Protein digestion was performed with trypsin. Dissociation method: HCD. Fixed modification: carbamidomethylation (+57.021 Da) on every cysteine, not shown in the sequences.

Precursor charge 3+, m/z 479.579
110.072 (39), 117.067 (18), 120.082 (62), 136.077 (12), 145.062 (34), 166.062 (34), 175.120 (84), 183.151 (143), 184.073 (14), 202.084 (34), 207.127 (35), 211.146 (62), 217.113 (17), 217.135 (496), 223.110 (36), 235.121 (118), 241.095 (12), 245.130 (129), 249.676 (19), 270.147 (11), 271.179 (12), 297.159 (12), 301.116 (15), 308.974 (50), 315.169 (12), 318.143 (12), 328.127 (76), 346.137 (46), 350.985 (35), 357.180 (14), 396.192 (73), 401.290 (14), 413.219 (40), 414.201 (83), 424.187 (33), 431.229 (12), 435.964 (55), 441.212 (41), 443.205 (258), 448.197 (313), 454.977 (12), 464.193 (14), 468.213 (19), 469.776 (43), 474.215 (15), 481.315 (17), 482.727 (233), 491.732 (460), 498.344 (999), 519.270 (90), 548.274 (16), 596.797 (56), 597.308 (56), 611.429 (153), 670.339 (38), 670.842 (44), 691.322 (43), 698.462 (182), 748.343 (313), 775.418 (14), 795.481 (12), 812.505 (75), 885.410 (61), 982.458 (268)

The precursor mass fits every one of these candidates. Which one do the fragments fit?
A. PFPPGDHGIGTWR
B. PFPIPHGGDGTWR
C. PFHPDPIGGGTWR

The answer is PFPIPHGGDGTWR, option B. A count of matched b and y ions gives 7 for A, 12 for B and 6 for C.

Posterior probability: 99%
Labelled peaks: imm H 110.072; imm F 120.082; y1 175.120; int. PI-28 183.151; int. PH-28 207.127; int. PI 211.146; a2 217.135; int. PH 235.121; b2 245.130; y8^2+ 443.205; int. PHGGD 464.193; y9-18^2+ 482.727; y9^2+ 491.732; y4 519.270; y10^2+ 548.274; y11^2+ 596.797; y12^2+ 670.339; y12^2+ M+1 670.842; y6 691.322; y7 748.343; y8 885.410; y9 982.458